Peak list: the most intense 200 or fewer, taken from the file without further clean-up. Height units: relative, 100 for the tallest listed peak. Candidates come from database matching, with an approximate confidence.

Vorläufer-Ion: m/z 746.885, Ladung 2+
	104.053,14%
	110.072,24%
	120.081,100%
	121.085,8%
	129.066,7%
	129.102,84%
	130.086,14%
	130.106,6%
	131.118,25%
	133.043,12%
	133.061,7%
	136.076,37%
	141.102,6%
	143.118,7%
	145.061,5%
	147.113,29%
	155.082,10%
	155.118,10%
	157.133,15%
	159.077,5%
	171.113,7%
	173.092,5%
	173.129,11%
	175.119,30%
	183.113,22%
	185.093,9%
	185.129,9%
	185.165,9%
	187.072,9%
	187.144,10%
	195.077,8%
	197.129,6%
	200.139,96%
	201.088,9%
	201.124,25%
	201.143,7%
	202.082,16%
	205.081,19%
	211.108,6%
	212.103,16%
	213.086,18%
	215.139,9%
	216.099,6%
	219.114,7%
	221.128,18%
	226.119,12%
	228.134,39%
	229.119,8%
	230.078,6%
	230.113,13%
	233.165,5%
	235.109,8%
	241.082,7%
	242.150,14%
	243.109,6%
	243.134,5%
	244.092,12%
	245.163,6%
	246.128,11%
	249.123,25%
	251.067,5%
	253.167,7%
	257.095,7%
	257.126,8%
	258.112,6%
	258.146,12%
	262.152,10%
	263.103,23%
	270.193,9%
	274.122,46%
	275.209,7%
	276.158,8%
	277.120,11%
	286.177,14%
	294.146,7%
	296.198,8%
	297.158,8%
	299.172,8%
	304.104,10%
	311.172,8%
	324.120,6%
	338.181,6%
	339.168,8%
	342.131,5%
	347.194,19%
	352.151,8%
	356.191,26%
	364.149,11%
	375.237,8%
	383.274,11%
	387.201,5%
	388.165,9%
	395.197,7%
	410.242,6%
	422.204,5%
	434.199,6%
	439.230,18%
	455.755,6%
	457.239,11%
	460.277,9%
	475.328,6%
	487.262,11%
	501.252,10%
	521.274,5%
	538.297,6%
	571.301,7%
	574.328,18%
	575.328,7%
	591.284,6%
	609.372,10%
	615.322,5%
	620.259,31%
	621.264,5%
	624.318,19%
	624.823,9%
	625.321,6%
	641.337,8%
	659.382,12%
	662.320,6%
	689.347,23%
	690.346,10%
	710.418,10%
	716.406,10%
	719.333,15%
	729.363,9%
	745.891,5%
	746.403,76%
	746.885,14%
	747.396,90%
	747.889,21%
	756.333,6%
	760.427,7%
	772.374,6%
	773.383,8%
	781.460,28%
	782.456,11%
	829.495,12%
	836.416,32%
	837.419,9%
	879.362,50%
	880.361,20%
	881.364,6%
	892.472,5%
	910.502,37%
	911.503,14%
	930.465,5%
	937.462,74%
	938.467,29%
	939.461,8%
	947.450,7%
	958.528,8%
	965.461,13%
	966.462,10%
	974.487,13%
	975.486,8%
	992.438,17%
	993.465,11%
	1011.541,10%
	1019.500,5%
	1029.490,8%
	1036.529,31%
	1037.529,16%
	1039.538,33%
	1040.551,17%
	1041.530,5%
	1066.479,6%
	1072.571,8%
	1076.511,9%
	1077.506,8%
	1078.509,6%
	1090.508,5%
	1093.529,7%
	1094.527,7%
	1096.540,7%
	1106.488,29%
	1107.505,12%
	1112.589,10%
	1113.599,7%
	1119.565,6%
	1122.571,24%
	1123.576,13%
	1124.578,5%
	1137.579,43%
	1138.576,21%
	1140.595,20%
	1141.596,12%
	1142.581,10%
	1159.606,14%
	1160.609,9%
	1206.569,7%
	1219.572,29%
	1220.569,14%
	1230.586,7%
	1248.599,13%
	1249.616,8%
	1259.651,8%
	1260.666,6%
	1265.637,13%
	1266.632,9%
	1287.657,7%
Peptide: NLQTVTFDNLAEK (confidence 0.99)
Modified residues: none
Monoisotopic mass: 1491.7569 Da
Intensity explained: 31%
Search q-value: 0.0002
Observed mass: 1491.755 Da
Order taken from the database: N1-L2, D8-N9
Assigned peaks:
* 147.113 = y1
* 276.158 = y2
* 347.194 = y3
* 460.277 = y4
* 689.347 = y6
* 836.416 = y7
* 937.462 = y8
* 1036.529 = y9
* 1137.579 = y10
* 1265.637 = y11
* 228.134 = b2
* 356.191 = b3
* 457.239 = b4
* 129.102 = y1-H2O
* 130.086 = y1-NH3
* 258.146 = y2-H2O
* 1019.500 = y9-NH3
* 1119.565 = y10-H2O
* 624.318 = y11-H2O^2
* 211.108 = b2-NH3
* 338.181 = b3-H2O
* 339.168 = b3-NH3
* 439.230 = b4-H2O
* 538.297 = b5-H2O
* 200.139 = a2
* 746.885 = prec^2
* 299.172 = internal-NLA
* 364.149 = internal-TFD
* 120.081 = F immonium
* 121.085 = F immonium M+1
* 130.106 = y1-H2O M+1
* 201.143 = a2 M+1
* 624.823 = y11-H2O^2 M+1
* 625.321 = y11-H2O^2 M+2
* 690.346 = y6 M+1
* 837.419 = y7 M+1
* 938.467 = y8 M+1
* 1037.529 = y9 M+1
* 1138.576 = y10 M+1
* 1266.632 = y11 M+1
Further peaks fit a co-eluting peptide: LC[Carbamidomethyl]LNIC[Carbamidomethyl]VGESGDR, charge 2, m/z 746.85; its peaks: y1 175.119, b2 274.122, y4 434.199, b4 501.252, y6 620.259, y7 719.333, y8 879.362, y10 1106.488, y11 1219.572

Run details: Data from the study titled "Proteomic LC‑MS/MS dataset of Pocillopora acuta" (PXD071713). Species sampled: Pocillopora acuta. Recorded for this sample: material: whole larvae (pool of 10); time: stage 4 settler. The proteins had been digested by trypsin. For these measurements the instrument was Q Exactive HF and fragmentation was done by HCD.